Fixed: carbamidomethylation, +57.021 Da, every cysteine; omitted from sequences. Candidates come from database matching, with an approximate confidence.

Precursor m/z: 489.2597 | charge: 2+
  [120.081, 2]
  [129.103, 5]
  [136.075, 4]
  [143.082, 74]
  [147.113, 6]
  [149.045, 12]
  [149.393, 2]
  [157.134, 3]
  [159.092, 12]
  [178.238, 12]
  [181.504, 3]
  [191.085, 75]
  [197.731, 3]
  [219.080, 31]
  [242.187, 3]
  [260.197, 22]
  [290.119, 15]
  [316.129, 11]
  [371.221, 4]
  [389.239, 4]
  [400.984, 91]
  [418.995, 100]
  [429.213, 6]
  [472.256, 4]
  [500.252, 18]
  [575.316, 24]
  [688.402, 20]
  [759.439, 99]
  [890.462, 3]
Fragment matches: [(147.113, "y1"), (260.197, "y2"), (389.239, "y3"), (575.316, "y4"), (688.402, "y5"), (759.439, "y6"), (219.080, "b2"), (290.119, "b3"), (129.103, "y1-H2O"), (242.187, "y2-H2O"), (371.221, "y6-H2O 2+"), (191.085, "a2"), (316.129, "int WE"), (429.213, "int LWE"), (500.252, "int ALWE"), (159.092, "W immonium")]
ID: SMALWELK - 0.99
Formula: C45H72N10O12S
Monoisotopic mass: 976.5052 Da
Error: -0.3 ppm
Cleavages seen: 6 of 7
Measured neutral mass: 976.505 Da
Residues the ladder does not order: S1-M2

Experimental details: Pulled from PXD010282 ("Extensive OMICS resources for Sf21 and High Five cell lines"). Organisms in this study: Spodoptera frugiperda and Trichoplusia ni. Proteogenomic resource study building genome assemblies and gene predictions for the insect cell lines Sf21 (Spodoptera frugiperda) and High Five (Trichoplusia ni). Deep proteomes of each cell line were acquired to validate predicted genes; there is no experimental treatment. Experimental condition: strain: High Five; material: cells; extract: tryptic peptides, high pH reversed-phase prefractionated; method: MaxQuant Andromeda peak list, HCD FTMS. Cleaved with trypsin. These are deconvoluted peaks, so an ion of higher charge, the precursor included, can appear at its 1+ m/z.